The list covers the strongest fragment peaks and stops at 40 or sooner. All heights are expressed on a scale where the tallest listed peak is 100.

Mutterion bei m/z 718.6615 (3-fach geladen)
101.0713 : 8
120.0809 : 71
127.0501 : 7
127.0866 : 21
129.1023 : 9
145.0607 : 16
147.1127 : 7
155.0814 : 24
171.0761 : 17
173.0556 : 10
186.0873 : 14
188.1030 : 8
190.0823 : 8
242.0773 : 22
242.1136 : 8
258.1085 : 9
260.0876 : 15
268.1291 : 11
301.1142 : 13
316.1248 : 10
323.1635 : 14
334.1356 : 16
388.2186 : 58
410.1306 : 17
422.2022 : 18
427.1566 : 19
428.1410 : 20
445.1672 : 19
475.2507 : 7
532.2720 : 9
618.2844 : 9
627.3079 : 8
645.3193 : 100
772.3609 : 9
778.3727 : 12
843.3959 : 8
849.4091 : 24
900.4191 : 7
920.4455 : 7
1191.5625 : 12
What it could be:
#1 GSDGQPGPP(+15.99)GPP(+15.99)GTAGFP(+15.99)GSP(+15.99)GAK, probability 0.60
Precursor neutral mass: 2152.963 Da
Identified fragments: 645.3193 = y7; 120.0809 = imm(F); 388.2186 = y4; 155.0814 = internal-PG; 849.4091 = y9; 242.0773 = b3-H2O; 127.0866 = internal-PG-CO; 428.1410 = b5-NH3; 445.1672 = b5; 427.1566 = b5-H2O; 422.2022 = internal-PGPP(+15.99)G; 171.0761 = internal-P(+15.99)G; 145.0607 = b2; 260.0876 = b3; 323.1635 = y7++; 186.0873 = internal-GQ; 301.1142 = internal-DGQ; 778.3727 = y17++; 1191.5625 = y13; 268.1291 = internal-GPP(+15.99); 173.0556 = internal-DG; 129.1023 = y1-H2O; 532.2720 = y6; 258.1085 = internal-P(+15.99)GS; 242.1136 = internal-P(+15.99)GA; 101.0713 = imm(Q); 627.3079 = y7-H2O; 920.4455 = y10; 147.1127 = y1; 127.0501 = b2-H2O; 475.2507 = y5

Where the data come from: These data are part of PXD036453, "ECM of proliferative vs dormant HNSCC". Organisms in this study: Homo sapiens and Mus musculus. Proteins were subjected to digestion with trypsin. The instrument was LTQ Orbitrap Velos.